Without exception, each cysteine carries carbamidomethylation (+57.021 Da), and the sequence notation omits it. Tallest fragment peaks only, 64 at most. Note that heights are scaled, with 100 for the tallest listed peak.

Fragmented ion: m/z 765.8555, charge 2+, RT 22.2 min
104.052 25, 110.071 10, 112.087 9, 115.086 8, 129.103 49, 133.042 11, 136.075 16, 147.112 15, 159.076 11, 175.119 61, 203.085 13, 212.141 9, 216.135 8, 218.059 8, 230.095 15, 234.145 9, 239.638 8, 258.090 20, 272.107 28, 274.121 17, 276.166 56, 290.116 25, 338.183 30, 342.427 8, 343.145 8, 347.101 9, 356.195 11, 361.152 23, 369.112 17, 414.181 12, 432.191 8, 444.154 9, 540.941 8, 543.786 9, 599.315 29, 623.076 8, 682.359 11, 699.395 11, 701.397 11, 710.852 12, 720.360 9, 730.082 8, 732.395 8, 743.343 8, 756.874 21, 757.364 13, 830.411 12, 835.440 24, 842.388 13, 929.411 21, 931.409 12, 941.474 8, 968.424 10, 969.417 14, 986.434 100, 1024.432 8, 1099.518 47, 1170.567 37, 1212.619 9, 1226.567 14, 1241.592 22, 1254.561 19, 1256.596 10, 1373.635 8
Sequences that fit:
* ASMAAIGSCSKEYR 99%
Molecular formula: C62H103N19O22S2
Calculated monoisotopic mass: 1529.6966 Da
Bonds covered: 10 of 13
Precursor neutral mass: 1529.696 Da
Stretches of unproven order: A1-S2, S10-E12
Peak labels: y(1) at 175.119 | y(2) at 338.183 | y(5) at 682.359 | y(6) at 842.388 | y(7) at 929.411 | y(8) at 986.434 | y(9) at 1099.518 | y(10) at 1170.567 | y(11) at 1241.592 | b(2) at 159.076 | b(3) at 290.116 | b(4) at 361.152 | b(5) at 432.191 | y(8)-H2O at 968.424 | y(8)-NH3 at 969.417 | b(3)-H2O at 272.107 | b(4)-H2O at 343.145 | b(5)-H2O at 414.181 | MA internal at 203.085 | SK internal at 216.135 | MAA internal at 274.121 | immonium M at 104.052 | immonium R-NH3 at 112.087 | immonium C(cam) at 133.042 | immonium Y at 136.075

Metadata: Fragmented using HCD. The sample consists of synthetic peptides.